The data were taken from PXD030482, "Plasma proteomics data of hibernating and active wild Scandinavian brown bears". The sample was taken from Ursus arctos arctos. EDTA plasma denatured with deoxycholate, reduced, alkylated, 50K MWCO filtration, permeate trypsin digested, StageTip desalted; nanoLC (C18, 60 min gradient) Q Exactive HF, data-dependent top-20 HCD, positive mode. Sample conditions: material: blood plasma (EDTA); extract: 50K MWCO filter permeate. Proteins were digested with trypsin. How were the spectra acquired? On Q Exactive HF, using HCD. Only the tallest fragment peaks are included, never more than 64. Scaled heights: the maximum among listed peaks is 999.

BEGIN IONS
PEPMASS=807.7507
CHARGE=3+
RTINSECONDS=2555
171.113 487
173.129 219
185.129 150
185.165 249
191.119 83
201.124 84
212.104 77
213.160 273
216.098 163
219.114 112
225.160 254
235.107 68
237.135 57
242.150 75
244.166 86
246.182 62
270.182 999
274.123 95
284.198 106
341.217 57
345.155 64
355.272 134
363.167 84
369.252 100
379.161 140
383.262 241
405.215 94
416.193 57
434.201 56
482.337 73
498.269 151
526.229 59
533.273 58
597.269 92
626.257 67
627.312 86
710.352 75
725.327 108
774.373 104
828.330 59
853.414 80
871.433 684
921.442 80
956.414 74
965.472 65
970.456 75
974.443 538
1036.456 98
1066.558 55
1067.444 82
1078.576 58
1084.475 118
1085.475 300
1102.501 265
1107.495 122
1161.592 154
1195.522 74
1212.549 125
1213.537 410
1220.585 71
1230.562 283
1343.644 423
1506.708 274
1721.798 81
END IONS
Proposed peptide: GLVLVAFSQYLQQCPFEDHVK (0.99)
Explained intensity: 76%
Bond coverage: 15 of 20
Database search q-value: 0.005
Source protein: Albumin (ALB, A0A384C9B0)
Neutral mass: 2420.230 Da
Residues whose order the peaks leave open: G1-L2, A6-F7, S8-Q9, D18-H19, V20-K21
Identified fragments: b2 at 171.11, LV-CO internal at 185.17, AF-CO internal at 191.12, LV internal at 213.16, SQ internal at 216.10, AF internal at 219.11, FS internal at 235.11, HV internal at 237.14, LQ internal at 242.15, y2 at 246.18, b3 at 270.18, LVA internal at 284.20, FSQ-H2O internal at 345.16, a4 at 355.27, FSQ internal at 363.17, SQY internal at 379.16, b4 at 383.26, QYL internal at 405.22, AFSQ internal at 434.20, b5 at 482.34, y4 at 498.27, FSQY internal at 526.23, QYLQ internal at 533.27, PFEDH internal at 626.26, y5 at 627.31, PFEDHV internal at 725.33, y6 at 774.37, y7-H2O at 853.41, y7 at 871.43, y16++ at 970.46, y8 at 974.44, y9-NH3 at 1085.48, y9 at 1102.50, y10-H2O at 1212.55, y10-NH3 at 1213.54, y10 at 1230.56, y11 at 1343.64, y12 at 1506.71, y14 at 1721.80